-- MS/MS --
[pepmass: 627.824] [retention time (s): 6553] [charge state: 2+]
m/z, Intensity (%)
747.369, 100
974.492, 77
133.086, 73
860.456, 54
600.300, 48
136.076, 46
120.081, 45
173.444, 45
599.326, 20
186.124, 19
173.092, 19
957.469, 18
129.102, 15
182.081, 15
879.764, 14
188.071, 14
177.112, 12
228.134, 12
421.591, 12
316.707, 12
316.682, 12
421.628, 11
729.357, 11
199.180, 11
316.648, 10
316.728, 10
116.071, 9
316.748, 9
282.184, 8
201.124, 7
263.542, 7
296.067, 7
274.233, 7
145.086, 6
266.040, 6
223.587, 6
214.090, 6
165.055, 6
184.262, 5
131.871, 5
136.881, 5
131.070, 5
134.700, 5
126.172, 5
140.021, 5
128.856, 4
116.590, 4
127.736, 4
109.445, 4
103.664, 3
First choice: KEAEAAFLNVY 99%
PTMs: none
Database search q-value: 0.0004
Precursor neutral mass: 1253.633 Da
Order not fixed by the main ion series: K1-A6
Fragment annotation: 120.081 immonium F, 136.076 immonium Y, 182.081 y1+, 228.134 internal LN, 600.300 b6+, 729.357 b7-H2O+, 747.369 b7+, 860.456 b8+, 957.469 b9-NH3+, 974.492 b9+

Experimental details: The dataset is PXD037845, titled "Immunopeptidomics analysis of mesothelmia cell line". Sample species: Homo sapiens. Take into account that no protease digestion was applied to these peptides. Spectrometer: Orbitrap Fusion.